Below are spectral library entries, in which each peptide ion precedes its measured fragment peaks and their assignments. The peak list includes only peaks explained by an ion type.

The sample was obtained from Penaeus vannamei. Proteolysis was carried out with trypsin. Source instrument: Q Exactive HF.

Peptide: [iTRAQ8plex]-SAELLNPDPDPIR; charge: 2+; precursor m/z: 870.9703
> 112.087 = 378 Imm-R-NH3
> 175.119 = 2013 y1
> 305.210 = 2329 intact tag
> 368.228 = 881 y3-NH3
> 385.255 = 10000 y3
> 392.240 = 907 b1
> 463.282 = 462 b2
> 592.324 = 1989 b3
> 597.334 = 6338 y5
> 677.414 = 480 a4
> 705.408 = 1631 b4
> 818.490 = 1425 b5
> 923.461 = 343 y8
> 932.537 = 1887 b6
> 1144.615 = 1215 b8
Match confidence: confident

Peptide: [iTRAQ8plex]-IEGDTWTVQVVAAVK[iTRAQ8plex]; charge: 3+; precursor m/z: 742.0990
> 101.071 = 1694 Imm-Q
> 102.055 = 887 Imm-E
> 159.091 = 3816 Imm-W
> 242.148 = 759 int(VAA)
> 327.201 = 609 int(VQV)
> 329.181 = 1161 int(TVQ)
> 418.292 = 3843 b1
> 451.315 = 10000 y1
> 547.333 = 1007 b2
> 550.385 = 3835 y2
> 621.422 = 4536 y3
> 692.458 = 4399 y4
> 694.408 = 1040 y10-NH3^2
> 719.383 = 1621 b4
> 791.533 = 3059 y5
> 802.416 = 721 b5-H2O
> 820.431 = 2096 b5
> 890.595 = 903 y6
> 1006.508 = 2134 b6
> 1018.654 = 579 y7
> 1089.546 = 3552 b7-H2O
> 1107.559 = 2004 b7
> 1188.605 = 707 b8-H2O
> 1206.615 = 1375 b8
> 1334.667 = 1054 b9
Match confidence: confident

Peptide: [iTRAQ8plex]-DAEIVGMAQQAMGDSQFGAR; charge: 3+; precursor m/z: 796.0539
> 101.072 = 2212 Imm-Q
> 104.053 = 4648 Imm-M
> 129.066 = 561 int(GA)
> 157.097 = 693 int(VG)
> 175.119 = 2366 y1
> 189.070 = 1283 int(GM)
> 200.103 = 3218 int(AQ)
> 216.098 = 576 int(SQ)
> 257.125 = 1257 int(QQ)
> 260.109 = 694 int(GMA)
> 303.177 = 1853 y3
> 328.161 = 1231 int(AQQ)
> 331.145 = 560 int(MAQ)
> 388.164 = 640 int(GMAQ)
> 420.239 = 2412 b1
> 450.247 = 1700 y4
> 491.277 = 1317 b2
> 578.311 = 638 y5
> 592.323 = 683 a3
> 620.319 = 7686 b3
> 665.338 = 6079 y6
> 705.408 = 955 a4
> 733.403 = 7251 b4
> 780.364 = 1514 y7
> 832.472 = 4121 b5
> 837.386 = 6597 y8
> 889.492 = 10000 b6
> 968.427 = 5400 y9
> 992.542 = 706 a7
> 1020.535 = 3167 b7
> 1039.465 = 4663 y10
> 1091.571 = 2351 b8
> 1150.492 = 928 y11-NH3
> 1167.518 = 1660 y11
> 1219.632 = 1049 b9
> 1278.560 = 550 y12-NH3
> 1295.591 = 665 y12
Match confidence: confident